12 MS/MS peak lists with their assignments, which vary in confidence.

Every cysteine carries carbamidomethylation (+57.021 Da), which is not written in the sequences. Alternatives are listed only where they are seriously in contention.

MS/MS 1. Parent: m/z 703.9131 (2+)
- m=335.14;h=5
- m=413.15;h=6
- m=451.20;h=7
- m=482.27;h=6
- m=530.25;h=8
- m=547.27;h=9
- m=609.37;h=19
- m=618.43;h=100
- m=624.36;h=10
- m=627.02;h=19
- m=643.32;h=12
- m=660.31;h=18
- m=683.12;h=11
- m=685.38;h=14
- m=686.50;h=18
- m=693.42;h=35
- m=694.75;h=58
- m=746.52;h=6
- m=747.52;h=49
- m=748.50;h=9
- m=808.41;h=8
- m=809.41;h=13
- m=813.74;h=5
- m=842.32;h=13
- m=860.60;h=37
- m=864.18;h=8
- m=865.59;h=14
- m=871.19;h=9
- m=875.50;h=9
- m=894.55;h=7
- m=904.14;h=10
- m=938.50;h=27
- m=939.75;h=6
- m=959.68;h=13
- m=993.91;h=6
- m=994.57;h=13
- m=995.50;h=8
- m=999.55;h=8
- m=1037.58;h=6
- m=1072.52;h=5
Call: FGNEVIPVTVTVK(+4) (very likely, 85%)
Share of listed intensity explained: 33%
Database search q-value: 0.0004
Annotation:
- m=335.14;h=5 ?
- m=413.15;h=6 ?
- m=451.20;h=7 ?
- m=482.27;h=6 ?
- m=530.25;h=8 b5-NH3
- m=547.27;h=9 b5
- m=609.37;h=19 ?
- m=618.43;h=100 ?
- m=624.36;h=10 ?
- m=627.02;h=19 ?
- m=643.32;h=12 b6-NH3
- m=660.31;h=18 b6
- m=683.12;h=11 ?
- m=685.38;h=14 ?
- m=686.50;h=18 ?
- m=693.42;h=35 ?
- m=694.75;h=58 prec-H2O²⁺
- m=746.52;h=6 ?
- m=747.52;h=49 y7
- m=748.50;h=9 y7 isotope
- m=808.41;h=8 ?
- m=809.41;h=13 ?
- m=813.74;h=5 ?
- m=842.32;h=13 ?
- m=860.60;h=37 y8
- m=864.18;h=8 ?
- m=865.59;h=14 ?
- m=871.19;h=9 ?
- m=875.50;h=9 ?
- m=894.55;h=7 ?
- m=904.14;h=10 ?
- m=938.50;h=27 ?
- m=939.75;h=6 ?
- m=959.68;h=13 y9
- m=993.91;h=6 ?
- m=994.57;h=13 ?
- m=995.50;h=8 ?
- m=999.55;h=8 ?
- m=1037.58;h=6 ?
- m=1072.52;h=5 ?

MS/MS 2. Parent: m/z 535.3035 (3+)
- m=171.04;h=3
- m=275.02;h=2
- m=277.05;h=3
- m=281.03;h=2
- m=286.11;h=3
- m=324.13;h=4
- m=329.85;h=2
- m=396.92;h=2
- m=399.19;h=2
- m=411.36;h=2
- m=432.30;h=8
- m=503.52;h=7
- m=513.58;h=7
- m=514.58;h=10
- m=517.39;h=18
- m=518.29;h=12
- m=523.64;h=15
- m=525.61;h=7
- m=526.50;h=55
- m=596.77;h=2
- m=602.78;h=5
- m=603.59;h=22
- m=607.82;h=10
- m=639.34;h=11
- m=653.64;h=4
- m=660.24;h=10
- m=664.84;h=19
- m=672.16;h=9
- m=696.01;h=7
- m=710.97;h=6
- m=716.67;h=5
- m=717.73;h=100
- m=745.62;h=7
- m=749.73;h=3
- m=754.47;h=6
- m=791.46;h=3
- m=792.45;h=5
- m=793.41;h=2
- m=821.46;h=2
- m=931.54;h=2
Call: AVDIPHM(ox)DIEALK(+4)K(+4) (toss-up, 45%)
Annotation:
- m=171.04;h=3 b2
- m=275.02;h=2 ?
- m=277.05;h=3 ?
- m=281.03;h=2 ?
- m=286.11;h=3 b3
- m=324.13;h=4 ?
- m=329.85;h=2 ?
- m=396.92;h=2 ?
- m=399.19;h=2 b4
- m=411.36;h=2 ?
- m=432.30;h=8 ?
- m=503.52;h=7 ?
- m=513.58;h=7 ?
- m=514.58;h=10 ?
- m=517.39;h=18 ?
- m=518.29;h=12 ?
- m=523.64;h=15 ?
- m=525.61;h=7 ?
- m=526.50;h=55 ?
- m=596.77;h=2 ?
- m=602.78;h=5 ?
- m=603.59;h=22 y10²⁺
- m=607.82;h=10 ?
- m=639.34;h=11 ?
- m=653.64;h=4 ?
- m=660.24;h=10 y11²⁺
- m=664.84;h=19 ?
- m=672.16;h=9 ?
- m=696.01;h=7 ?
- m=710.97;h=6 ?
- m=716.67;h=5 ?
- m=717.73;h=100 y12²⁺
- m=745.62;h=7 ?
- m=749.73;h=3 ?
- m=754.47;h=6 ?
- m=791.46;h=3 ?
- m=792.45;h=5 ?
- m=793.41;h=2 ?
- m=821.46;h=2 ?
- m=931.54;h=2 ?

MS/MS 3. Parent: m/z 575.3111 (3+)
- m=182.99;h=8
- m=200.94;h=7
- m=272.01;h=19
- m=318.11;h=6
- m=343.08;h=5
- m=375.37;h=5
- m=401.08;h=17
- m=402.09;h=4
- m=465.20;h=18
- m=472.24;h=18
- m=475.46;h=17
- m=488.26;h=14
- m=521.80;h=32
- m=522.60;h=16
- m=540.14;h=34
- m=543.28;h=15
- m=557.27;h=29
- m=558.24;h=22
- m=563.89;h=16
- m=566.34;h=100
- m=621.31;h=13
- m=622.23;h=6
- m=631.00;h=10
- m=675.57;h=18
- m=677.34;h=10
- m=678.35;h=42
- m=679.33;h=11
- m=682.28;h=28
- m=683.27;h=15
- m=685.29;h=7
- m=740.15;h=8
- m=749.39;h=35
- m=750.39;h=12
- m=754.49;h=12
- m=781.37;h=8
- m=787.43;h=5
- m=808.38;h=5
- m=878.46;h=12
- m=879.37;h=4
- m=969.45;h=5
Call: LK(+4)HYGPGWVSMANAGK(+4) (likely, 75%)
Annotation:
- m=182.99;h=8 ?
- m=200.94;h=7 ?
- m=272.01;h=19 ?
- m=318.11;h=6 ?
- m=343.08;h=5 ?
- m=375.37;h=5 y4-H2O
- m=401.08;h=17 ?
- m=402.09;h=4 ?
- m=465.20;h=18 ?
- m=472.24;h=18 b8²⁺
- m=475.46;h=17 y9-H2O²⁺
- m=488.26;h=14 ?
- m=521.80;h=32 b9²⁺
- m=522.60;h=16 ?
- m=540.14;h=34 ?
- m=543.28;h=15 ?
- m=557.27;h=29 ?
- m=558.24;h=22 ?
- m=563.89;h=16 ?
- m=566.34;h=100 ?
- m=621.31;h=13 ?
- m=622.23;h=6 ?
- m=631.00;h=10 b11²⁺
- m=675.57;h=18 ?
- m=677.34;h=10 ?
- m=678.35;h=42 ?
- m=679.33;h=11 ?
- m=682.28;h=28 y7
- m=683.27;h=15 y7 isotope
- m=685.29;h=7 ?
- m=740.15;h=8 y14²⁺
- m=749.39;h=35 ?
- m=750.39;h=12 ?
- m=754.49;h=12 ?
- m=781.37;h=8 y8
- m=787.43;h=5 b15²⁺
- m=808.38;h=5 ?
- m=878.46;h=12 ?
- m=879.37;h=4 ?
- m=969.45;h=5 ?

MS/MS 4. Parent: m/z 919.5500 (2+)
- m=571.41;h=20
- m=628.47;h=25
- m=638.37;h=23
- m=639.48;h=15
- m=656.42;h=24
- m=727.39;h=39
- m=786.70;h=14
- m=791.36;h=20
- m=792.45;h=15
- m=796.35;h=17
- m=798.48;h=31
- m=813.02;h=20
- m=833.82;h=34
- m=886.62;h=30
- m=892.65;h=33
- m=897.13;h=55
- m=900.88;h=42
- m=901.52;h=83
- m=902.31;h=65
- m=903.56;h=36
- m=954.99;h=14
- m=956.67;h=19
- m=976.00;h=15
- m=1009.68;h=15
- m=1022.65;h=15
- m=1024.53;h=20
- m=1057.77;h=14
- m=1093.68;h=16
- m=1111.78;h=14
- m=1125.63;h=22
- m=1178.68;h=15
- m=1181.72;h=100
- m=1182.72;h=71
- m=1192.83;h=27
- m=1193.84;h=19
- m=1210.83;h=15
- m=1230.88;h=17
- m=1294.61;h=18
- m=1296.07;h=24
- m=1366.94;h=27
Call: VTATVALGTLLAVGVYSAK(+4) (toss-up, 40%); VTATVAGLTLLAVGVYSAK(+4) (long shot, 35%)
The peaks leave doubt about the order of one residue pair.
Annotation (best match):
- m=571.41;h=20 y5
- m=628.47;h=25 y6 or a7
- m=638.37;h=23 b7-H2O
- m=639.48;h=15 ?
- m=656.42;h=24 b7
- m=727.39;h=39 y7
- m=786.70;h=14 ?
- m=791.36;h=20 ?
- m=792.45;h=15 ?
- m=796.35;h=17 b9-H2O
- m=798.48;h=31 y8
- m=813.02;h=20 ?
- m=833.82;h=34 ?
- m=886.62;h=30 ?
- m=892.65;h=33 ?
- m=897.13;h=55 ?
- m=900.88;h=42 ?
- m=901.52;h=83 ?
- m=902.31;h=65 ?
- m=903.56;h=36 ?
- m=954.99;h=14 ?
- m=956.67;h=19 ?
- m=976.00;h=15 ?
- m=1009.68;h=15 ?
- m=1022.65;h=15 b11-H2O
- m=1024.53;h=20 y10
- m=1057.77;h=14 ?
- m=1093.68;h=16 b12-H2O
- m=1111.78;h=14 b12
- m=1125.63;h=22 y11
- m=1178.68;h=15 ?
- m=1181.72;h=100 ?
- m=1182.72;h=71 y12
- m=1192.83;h=27 b13-H2O
- m=1193.84;h=19 b13-H2O isotope
- m=1210.83;h=15 b13
- m=1230.88;h=17 ?
- m=1294.61;h=18 ?
- m=1296.07;h=24 ?
- m=1366.94;h=27 b15 or y14

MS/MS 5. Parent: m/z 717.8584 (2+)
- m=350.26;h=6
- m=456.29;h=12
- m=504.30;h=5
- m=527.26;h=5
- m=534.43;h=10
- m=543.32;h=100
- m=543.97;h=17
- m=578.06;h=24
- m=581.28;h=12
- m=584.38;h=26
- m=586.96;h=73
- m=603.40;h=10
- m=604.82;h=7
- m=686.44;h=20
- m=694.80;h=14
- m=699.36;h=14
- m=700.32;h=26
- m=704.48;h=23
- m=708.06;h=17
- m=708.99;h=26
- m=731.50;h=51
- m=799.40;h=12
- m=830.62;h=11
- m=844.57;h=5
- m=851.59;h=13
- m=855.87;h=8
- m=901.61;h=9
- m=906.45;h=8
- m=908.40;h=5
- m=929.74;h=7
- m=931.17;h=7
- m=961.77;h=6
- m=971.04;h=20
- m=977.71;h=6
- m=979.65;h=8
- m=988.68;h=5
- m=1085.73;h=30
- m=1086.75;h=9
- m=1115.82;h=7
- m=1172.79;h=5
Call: DFSPSGIFGAFQR(+6) (near certain, 99%)
Share of listed intensity explained: 69%
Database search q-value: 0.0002
Annotation:
- m=350.26;h=6 b3
- m=456.29;h=12 y3
- m=504.30;h=5 ?
- m=527.26;h=5 y4
- m=534.43;h=10 b5
- m=543.32;h=100 y10²⁺
- m=543.97;h=17 ?
- m=578.06;h=24 y11-H2O²⁺
- m=581.28;h=12 ?
- m=584.38;h=26 y5
- m=586.96;h=73 y11²⁺
- m=603.40;h=10 ?
- m=604.82;h=7 ?
- m=686.44;h=20 b7-H2O
- m=694.80;h=14 ?
- m=699.36;h=14 ?
- m=700.32;h=26 ?
- m=704.48;h=23 b7
- m=708.06;h=17 ?
- m=708.99;h=26 prec-H2O²⁺
- m=731.50;h=51 y6
- m=799.40;h=12 ?
- m=830.62;h=11 ?
- m=844.57;h=5 y7
- m=851.59;h=13 b8
- m=855.87;h=8 ?
- m=901.61;h=9 y8
- m=906.45;h=8 ?
- m=908.40;h=5 b9
- m=929.74;h=7 ?
- m=931.17;h=7 ?
- m=961.77;h=6 b10-H2O
- m=971.04;h=20 ?
- m=977.71;h=6 ?
- m=979.65;h=8 b10
- m=988.68;h=5 y9
- m=1085.73;h=30 y10
- m=1086.75;h=9 y10 isotope
- m=1115.82;h=7 ?
- m=1172.79;h=5 y11

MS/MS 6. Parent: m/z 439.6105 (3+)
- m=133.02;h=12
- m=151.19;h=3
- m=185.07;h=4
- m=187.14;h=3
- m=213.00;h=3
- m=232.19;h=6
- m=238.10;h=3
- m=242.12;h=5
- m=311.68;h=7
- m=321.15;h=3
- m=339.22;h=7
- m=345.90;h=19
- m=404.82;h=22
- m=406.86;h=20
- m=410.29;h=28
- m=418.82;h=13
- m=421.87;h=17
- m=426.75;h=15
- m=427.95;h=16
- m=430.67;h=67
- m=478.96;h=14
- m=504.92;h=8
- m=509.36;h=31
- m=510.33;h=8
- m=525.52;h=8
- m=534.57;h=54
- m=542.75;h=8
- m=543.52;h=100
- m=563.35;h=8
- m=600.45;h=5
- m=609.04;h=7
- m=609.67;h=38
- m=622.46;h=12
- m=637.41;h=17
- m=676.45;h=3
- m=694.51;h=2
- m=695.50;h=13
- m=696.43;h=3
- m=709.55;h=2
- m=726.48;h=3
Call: VK(+4)ESDK(+4)LVATSK(+4) (near certain, 99%)
Share of listed intensity explained: 62%
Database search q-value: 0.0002
Annotation:
- m=133.02;h=12 ?
- m=151.19;h=3 y1
- m=185.07;h=4 ?
- m=187.14;h=3 ?
- m=213.00;h=3 ?
- m=232.19;h=6 b2
- m=238.10;h=3 y2
- m=242.12;h=5 ?
- m=311.68;h=7 y6²⁺
- m=321.15;h=3 ?
- m=339.22;h=7 y3
- m=345.90;h=19 ?
- m=404.82;h=22 b7²⁺
- m=406.86;h=20 y11³⁺
- m=410.29;h=28 y4
- m=418.82;h=13 ?
- m=421.87;h=17 ?
- m=426.75;h=15 ?
- m=427.95;h=16 ?
- m=430.67;h=67 ?
- m=478.96;h=14 y9²⁺
- m=504.92;h=8 ?
- m=509.36;h=31 y5
- m=510.33;h=8 y5 isotope
- m=525.52;h=8 ?
- m=534.57;h=54 y10-H2O²⁺
- m=542.75;h=8 ?
- m=543.52;h=100 y10²⁺
- m=563.35;h=8 b5
- m=600.45;h=5 y11-H2O²⁺
- m=609.04;h=7 ?
- m=609.67;h=38 y11²⁺
- m=622.46;h=12 y6
- m=637.41;h=17 ?
- m=676.45;h=3 ?
- m=694.51;h=2 ?
- m=695.50;h=13 b6
- m=696.43;h=3 b6 isotope
- m=709.55;h=2 ?
- m=726.48;h=3 ?

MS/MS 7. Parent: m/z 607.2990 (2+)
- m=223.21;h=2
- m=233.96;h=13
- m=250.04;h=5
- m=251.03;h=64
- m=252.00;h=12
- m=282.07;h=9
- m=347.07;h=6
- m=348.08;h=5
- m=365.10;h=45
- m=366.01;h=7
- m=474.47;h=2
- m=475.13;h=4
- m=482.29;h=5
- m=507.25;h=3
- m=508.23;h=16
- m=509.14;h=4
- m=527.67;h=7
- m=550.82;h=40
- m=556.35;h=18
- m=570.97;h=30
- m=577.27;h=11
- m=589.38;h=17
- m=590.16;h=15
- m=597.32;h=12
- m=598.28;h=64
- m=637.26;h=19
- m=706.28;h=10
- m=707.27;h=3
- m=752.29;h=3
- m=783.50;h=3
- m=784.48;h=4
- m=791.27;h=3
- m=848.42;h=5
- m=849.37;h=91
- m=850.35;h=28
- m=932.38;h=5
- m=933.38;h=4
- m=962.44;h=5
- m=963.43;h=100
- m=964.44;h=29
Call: IHNPDEPETR(+6) (near certain, 99%)
Share of listed intensity explained: 77%
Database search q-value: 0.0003
Annotation:
- m=223.21;h=2 a2
- m=233.96;h=13 ?
- m=250.04;h=5 ?
- m=251.03;h=64 b2
- m=252.00;h=12 ?
- m=282.07;h=9 y2
- m=347.07;h=6 b3-H2O
- m=348.08;h=5 ?
- m=365.10;h=45 b3
- m=366.01;h=7 b3 isotope
- m=474.47;h=2 ?
- m=475.13;h=4 ?
- m=482.29;h=5 y8²⁺
- m=507.25;h=3 ?
- m=508.23;h=16 y4
- m=509.14;h=4 y4 isotope
- m=527.67;h=7 ?
- m=550.82;h=40 y9²⁺
- m=556.35;h=18 ?
- m=570.97;h=30 ?
- m=577.27;h=11 b5
- m=589.38;h=17 ?
- m=590.16;h=15 ?
- m=597.32;h=12 ?
- m=598.28;h=64 prec-H2O²⁺
- m=637.26;h=19 y5
- m=706.28;h=10 b6
- m=707.27;h=3 b6 isotope
- m=752.29;h=3 y6
- m=783.50;h=3 ?
- m=784.48;h=4 ?
- m=791.27;h=3 ?
- m=848.42;h=5 ?
- m=849.37;h=91 y7
- m=850.35;h=28 y7 isotope
- m=932.38;h=5 b8
- m=933.38;h=4 ?
- m=962.44;h=5 ?
- m=963.43;h=100 y8
- m=964.44;h=29 y8 isotope

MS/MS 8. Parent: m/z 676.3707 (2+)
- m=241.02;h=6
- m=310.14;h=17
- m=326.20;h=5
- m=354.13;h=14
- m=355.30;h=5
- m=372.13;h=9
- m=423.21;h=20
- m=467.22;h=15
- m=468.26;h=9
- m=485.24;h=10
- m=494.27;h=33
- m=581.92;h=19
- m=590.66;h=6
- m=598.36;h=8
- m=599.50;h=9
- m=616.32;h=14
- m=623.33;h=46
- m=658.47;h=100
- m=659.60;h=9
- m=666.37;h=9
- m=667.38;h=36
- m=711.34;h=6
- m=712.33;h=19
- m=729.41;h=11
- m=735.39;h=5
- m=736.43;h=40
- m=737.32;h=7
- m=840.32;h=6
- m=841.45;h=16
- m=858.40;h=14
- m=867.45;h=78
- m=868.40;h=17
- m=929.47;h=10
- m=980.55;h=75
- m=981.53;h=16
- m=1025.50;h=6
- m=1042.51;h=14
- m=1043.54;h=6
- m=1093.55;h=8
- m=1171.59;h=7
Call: GNSIIMLEALER(+6) (near certain, 99%)
Share of listed intensity explained: 79%
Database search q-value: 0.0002
Annotation:
- m=241.02;h=6 b3-H2O
- m=310.14;h=17 y2
- m=326.20;h=5 ?
- m=354.13;h=14 b4-H2O
- m=355.30;h=5 ?
- m=372.13;h=9 b4
- m=423.21;h=20 y3
- m=467.22;h=15 b5-H2O
- m=468.26;h=9 ?
- m=485.24;h=10 b5
- m=494.27;h=33 y4
- m=581.92;h=19 y10-H2O²⁺
- m=590.66;h=6 ?
- m=598.36;h=8 b6-H2O
- m=599.50;h=9 ?
- m=616.32;h=14 b6
- m=623.33;h=46 y5
- m=658.47;h=100 ?
- m=659.60;h=9 ?
- m=666.37;h=9 ?
- m=667.38;h=36 prec-H2O²⁺
- m=711.34;h=6 b7-H2O
- m=712.33;h=19 b7-NH3
- m=729.41;h=11 b7
- m=735.39;h=5 ?
- m=736.43;h=40 y6
- m=737.32;h=7 y6 isotope
- m=840.32;h=6 b8-H2O
- m=841.45;h=16 b8-NH3
- m=858.40;h=14 b8
- m=867.45;h=78 y7
- m=868.40;h=17 y7 isotope
- m=929.47;h=10 b9
- m=980.55;h=75 y8
- m=981.53;h=16 y8 isotope
- m=1025.50;h=6 b10-NH3
- m=1042.51;h=14 b10
- m=1043.54;h=6 b10 isotope
- m=1093.55;h=8 y9
- m=1171.59;h=7 b11

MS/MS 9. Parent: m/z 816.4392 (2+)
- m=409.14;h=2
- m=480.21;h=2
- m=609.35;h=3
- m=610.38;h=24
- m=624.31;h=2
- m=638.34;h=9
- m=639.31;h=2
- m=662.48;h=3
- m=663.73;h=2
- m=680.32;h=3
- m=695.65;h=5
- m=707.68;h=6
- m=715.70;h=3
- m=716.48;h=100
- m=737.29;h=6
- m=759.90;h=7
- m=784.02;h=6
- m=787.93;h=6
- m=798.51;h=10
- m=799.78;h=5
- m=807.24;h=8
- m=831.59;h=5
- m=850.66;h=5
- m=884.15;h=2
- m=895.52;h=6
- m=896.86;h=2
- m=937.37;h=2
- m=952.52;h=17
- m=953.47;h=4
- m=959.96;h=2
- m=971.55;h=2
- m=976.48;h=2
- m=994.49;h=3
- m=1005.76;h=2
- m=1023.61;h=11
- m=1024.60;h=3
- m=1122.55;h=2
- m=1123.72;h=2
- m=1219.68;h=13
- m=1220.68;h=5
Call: LSPDPVAGSAVSQELR(+6) (near certain, 99%)
Share of listed intensity explained: 73%
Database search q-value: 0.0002
Annotation:
- m=409.14;h=2 ?
- m=480.21;h=2 ?
- m=609.35;h=3 b6
- m=610.38;h=24 y12²⁺
- m=624.31;h=2 ?
- m=638.34;h=9 y5
- m=639.31;h=2 y5 isotope
- m=662.48;h=3 b7-H2O
- m=663.73;h=2 ?
- m=680.32;h=3 b7
- m=695.65;h=5 ?
- m=707.68;h=6 ?
- m=715.70;h=3 ?
- m=716.48;h=100 y14²⁺
- m=737.29;h=6 ?
- m=759.90;h=7 y15²⁺
- m=784.02;h=6 ?
- m=787.93;h=6 ?
- m=798.51;h=10 ?
- m=799.78;h=5 ?
- m=807.24;h=8 prec-H2O²⁺
- m=831.59;h=5 ?
- m=850.66;h=5 ?
- m=884.15;h=2 ?
- m=895.52;h=6 ?
- m=896.86;h=2 ?
- m=937.37;h=2 ?
- m=952.52;h=17 y9
- m=953.47;h=4 y9 isotope
- m=959.96;h=2 ?
- m=971.55;h=2 ?
- m=976.48;h=2 b11-H2O
- m=994.49;h=3 b11
- m=1005.76;h=2 ?
- m=1023.61;h=11 y10
- m=1024.60;h=3 y10 isotope
- m=1122.55;h=2 y11
- m=1123.72;h=2 y11 isotope
- m=1219.68;h=13 y12
- m=1220.68;h=5 y12 isotope

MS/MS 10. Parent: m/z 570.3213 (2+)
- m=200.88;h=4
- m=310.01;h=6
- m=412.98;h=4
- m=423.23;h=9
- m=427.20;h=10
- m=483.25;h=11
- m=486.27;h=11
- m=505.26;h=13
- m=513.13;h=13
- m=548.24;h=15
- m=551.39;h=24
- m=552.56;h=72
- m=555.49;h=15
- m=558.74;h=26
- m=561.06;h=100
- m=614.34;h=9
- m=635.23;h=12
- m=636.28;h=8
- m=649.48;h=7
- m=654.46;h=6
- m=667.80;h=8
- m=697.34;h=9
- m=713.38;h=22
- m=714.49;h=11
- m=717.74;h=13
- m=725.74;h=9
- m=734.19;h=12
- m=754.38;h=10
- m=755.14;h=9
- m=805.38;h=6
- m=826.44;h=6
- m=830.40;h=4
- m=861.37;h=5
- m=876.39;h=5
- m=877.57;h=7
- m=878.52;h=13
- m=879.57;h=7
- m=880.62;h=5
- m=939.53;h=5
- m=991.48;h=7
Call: HGDLPDIQIK(+4) (toss-up, 55%)
Annotation:
- m=200.88;h=4 ?
- m=310.01;h=6 b3
- m=412.98;h=4 ?
- m=423.23;h=9 b4
- m=427.20;h=10 ?
- m=483.25;h=11 ?
- m=486.27;h=11 ?
- m=505.26;h=13 y4
- m=513.13;h=13 ?
- m=548.24;h=15 ?
- m=551.39;h=24 ?
- m=552.56;h=72 ?
- m=555.49;h=15 ?
- m=558.74;h=26 ?
- m=561.06;h=100 prec-H2O²⁺
- m=614.34;h=9 ?
- m=635.23;h=12 b6
- m=636.28;h=8 ?
- m=649.48;h=7 ?
- m=654.46;h=6 ?
- m=667.80;h=8 ?
- m=697.34;h=9 ?
- m=713.38;h=22 ?
- m=714.49;h=11 ?
- m=717.74;h=13 ?
- m=725.74;h=9 ?
- m=734.19;h=12 ?
- m=754.38;h=10 ?
- m=755.14;h=9 ?
- m=805.38;h=6 ?
- m=826.44;h=6 ?
- m=830.40;h=4 y7
- m=861.37;h=5 ?
- m=876.39;h=5 b8
- m=877.57;h=7 ?
- m=878.52;h=13 ?
- m=879.57;h=7 ?
- m=880.62;h=5 ?
- m=939.53;h=5 ?
- m=991.48;h=7 ?

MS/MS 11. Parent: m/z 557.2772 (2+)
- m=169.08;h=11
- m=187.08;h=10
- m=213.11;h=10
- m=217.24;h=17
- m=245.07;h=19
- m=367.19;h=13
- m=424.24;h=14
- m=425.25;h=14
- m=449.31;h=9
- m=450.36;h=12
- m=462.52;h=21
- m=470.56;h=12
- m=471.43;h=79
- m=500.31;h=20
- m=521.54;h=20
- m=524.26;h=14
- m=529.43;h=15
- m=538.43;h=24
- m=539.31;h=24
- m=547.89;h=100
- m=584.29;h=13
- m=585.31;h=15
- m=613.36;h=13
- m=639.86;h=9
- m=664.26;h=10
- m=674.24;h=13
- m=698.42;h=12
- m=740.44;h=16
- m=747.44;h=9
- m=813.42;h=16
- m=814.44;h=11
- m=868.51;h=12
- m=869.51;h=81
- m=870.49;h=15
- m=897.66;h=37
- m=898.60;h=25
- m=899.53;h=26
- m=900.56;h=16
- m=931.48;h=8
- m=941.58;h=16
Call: LMEEIMSEK(+4) (very likely, 95%)
Share of listed intensity explained: 32%
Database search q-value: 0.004
Annotation:
- m=169.08;h=11 ?
- m=187.08;h=10 ?
- m=213.11;h=10 ?
- m=217.24;h=17 a2
- m=245.07;h=19 b2
- m=367.19;h=13 y3
- m=424.24;h=14 ?
- m=425.25;h=14 ?
- m=449.31;h=9 ?
- m=450.36;h=12 ?
- m=462.52;h=21 ?
- m=470.56;h=12 ?
- m=471.43;h=79 ?
- m=500.31;h=20 ?
- m=521.54;h=20 ?
- m=524.26;h=14 ?
- m=529.43;h=15 ?
- m=538.43;h=24 ?
- m=539.31;h=24 ?
- m=547.89;h=100 prec-H2O²⁺
- m=584.29;h=13 ?
- m=585.31;h=15 ?
- m=613.36;h=13 ?
- m=639.86;h=9 ?
- m=664.26;h=10 ?
- m=674.24;h=13 ?
- m=698.42;h=12 ?
- m=740.44;h=16 y6
- m=747.44;h=9 b6
- m=813.42;h=16 ?
- m=814.44;h=11 ?
- m=868.51;h=12 ?
- m=869.51;h=81 y7
- m=870.49;h=15 y7 isotope
- m=897.66;h=37 ?
- m=898.60;h=25 ?
- m=899.53;h=26 ?
- m=900.56;h=16 ?
- m=931.48;h=8 ?
- m=941.58;h=16 ?

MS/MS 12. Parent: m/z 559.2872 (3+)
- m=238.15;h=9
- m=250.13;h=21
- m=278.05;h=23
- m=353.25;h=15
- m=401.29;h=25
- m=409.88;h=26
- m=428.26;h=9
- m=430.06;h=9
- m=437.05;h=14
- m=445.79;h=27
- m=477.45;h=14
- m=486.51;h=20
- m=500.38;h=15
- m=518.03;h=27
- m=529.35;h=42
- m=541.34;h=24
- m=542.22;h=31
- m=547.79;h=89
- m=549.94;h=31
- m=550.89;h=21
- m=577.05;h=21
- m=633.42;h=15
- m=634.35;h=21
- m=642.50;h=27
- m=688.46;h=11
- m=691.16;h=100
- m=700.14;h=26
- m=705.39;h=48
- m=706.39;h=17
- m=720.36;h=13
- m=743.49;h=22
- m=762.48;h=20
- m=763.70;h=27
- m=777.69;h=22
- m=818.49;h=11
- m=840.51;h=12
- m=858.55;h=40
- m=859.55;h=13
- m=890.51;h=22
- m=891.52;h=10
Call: NYDIGAALDTIQYSK(+4) (near certain, 99%)
Share of listed intensity explained: 62%
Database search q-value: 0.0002
Annotation:
- m=238.15;h=9 y2
- m=250.13;h=21 a2
- m=278.05;h=23 b2
- m=353.25;h=15 b7²⁺
- m=401.29;h=25 y3
- m=409.88;h=26 b8²⁺
- m=428.26;h=9 ?
- m=430.06;h=9 y7²⁺
- m=437.05;h=14 ?
- m=445.79;h=27 ?
- m=477.45;h=14 y8-H2O²⁺
- m=486.51;h=20 y8²⁺
- m=500.38;h=15 ?
- m=518.03;h=27 b10²⁺
- m=529.35;h=42 y4
- m=541.34;h=24 ?
- m=542.22;h=31 ?
- m=547.79;h=89 ?
- m=549.94;h=31 ?
- m=550.89;h=21 ?
- m=577.05;h=21 y11-H2O²⁺
- m=633.42;h=15 ?
- m=634.35;h=21 b6
- m=642.50;h=27 y5 or y12²⁺
- m=688.46;h=11 ?
- m=691.16;h=100 y13-H2O²⁺
- m=700.14;h=26 y13²⁺
- m=705.39;h=48 b7
- m=706.39;h=17 b7 isotope
- m=720.36;h=13 ?
- m=743.49;h=22 y6
- m=762.48;h=20 ?
- m=763.70;h=27 b14²⁺
- m=777.69;h=22 ?
- m=818.49;h=11 b8
- m=840.51;h=12 y7-H2O
- m=858.55;h=40 y7
- m=859.55;h=13 y7 isotope
- m=890.51;h=22 ?
- m=891.52;h=10 ?

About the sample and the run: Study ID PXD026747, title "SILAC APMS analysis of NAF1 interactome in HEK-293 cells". Species of origin: Homo sapiens. Affinity purification of GFP-tagged H/ACA RNP proteins (NAF1, NHP2, GAR1) from inducible HEK293 cells with SILAC labelling against control cells without the tagged protein. The aim is to map the interactome and the assembly intermediates of box H/ACA RNPs. Digestion of the proteins employed trypsin. Instrument for these spectra: LTQ Orbitrap Elite. Low-resolution MS/MS; allow 0.5 m/z on fragment masses.